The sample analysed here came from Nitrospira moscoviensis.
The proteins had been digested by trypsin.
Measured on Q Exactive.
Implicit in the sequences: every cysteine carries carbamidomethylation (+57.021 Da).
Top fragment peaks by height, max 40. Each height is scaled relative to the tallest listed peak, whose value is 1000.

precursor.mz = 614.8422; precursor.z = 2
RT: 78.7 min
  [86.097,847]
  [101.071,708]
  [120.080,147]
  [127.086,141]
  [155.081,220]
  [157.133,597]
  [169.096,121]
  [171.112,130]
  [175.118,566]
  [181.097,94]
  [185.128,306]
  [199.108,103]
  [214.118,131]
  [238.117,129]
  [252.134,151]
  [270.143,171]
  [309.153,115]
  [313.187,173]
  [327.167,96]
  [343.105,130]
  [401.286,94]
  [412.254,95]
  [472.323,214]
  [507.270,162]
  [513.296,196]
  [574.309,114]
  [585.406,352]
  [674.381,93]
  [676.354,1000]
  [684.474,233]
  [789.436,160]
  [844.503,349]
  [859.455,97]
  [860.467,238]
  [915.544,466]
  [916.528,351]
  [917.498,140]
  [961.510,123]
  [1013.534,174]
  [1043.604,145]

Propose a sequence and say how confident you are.
IGPTAIPAFWR - secure

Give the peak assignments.
* 86.097 = Imm-L/I
* 120.080 = Imm-F
* 171.112 = b2+
* 175.118 = y1+
* 252.134 = int PTA-H2O
* 270.143 = int PTA
* 327.167 = int GPTA
* 676.354 = y5+
* 789.436 = y6+
* 860.467 = y7+
Apparently also in the isolation window: ALQACVLALIR (2+, m/z 614.36): b2+ 185.128, b3+ 313.187, y3+ 401.286, y4+ 472.323, y5+ 585.406, y6+ 684.474, y7+ 844.503, y8+ 915.544, y9+ 1043.604